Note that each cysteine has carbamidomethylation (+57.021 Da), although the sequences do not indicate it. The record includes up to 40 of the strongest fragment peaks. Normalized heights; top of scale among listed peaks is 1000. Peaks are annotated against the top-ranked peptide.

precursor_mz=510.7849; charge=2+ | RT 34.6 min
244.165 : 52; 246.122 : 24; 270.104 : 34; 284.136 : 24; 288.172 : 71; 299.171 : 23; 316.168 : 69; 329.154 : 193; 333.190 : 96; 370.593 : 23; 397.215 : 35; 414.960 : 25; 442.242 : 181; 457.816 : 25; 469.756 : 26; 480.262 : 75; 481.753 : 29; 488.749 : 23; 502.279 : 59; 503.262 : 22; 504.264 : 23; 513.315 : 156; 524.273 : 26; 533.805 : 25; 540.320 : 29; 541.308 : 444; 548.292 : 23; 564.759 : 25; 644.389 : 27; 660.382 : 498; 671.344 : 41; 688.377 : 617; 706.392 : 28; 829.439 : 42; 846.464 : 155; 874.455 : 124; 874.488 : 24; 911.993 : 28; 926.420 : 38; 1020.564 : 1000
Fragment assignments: {"333.19": "y(2) +WK", "480.26": "y(3) +F", "329.15": "b(3) +RGD", "442.24": "b(4) +L", "541.31": "b(5) +V", "688.38": "b(6) +F", "874.46": "b(7) +W", "316.17": "y(2)-NH3", "524.27": "b(5)-NH3", "671.34": "b(6)-NH3", "513.32": "a(5)", "660.38": "a(6)", "846.46": "a(7)", "1020.56": "p"}
Assignment: RGDLVFWK [confident, 99%]
Modifications: none; Elemental formula: C49H73N13O11; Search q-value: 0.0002; Neutral mass: 1019.555 Da

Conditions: The material is from Caulobacter vibrioides NA1000. Digested with trypsin. Acquisition was done on timsTOF Pro.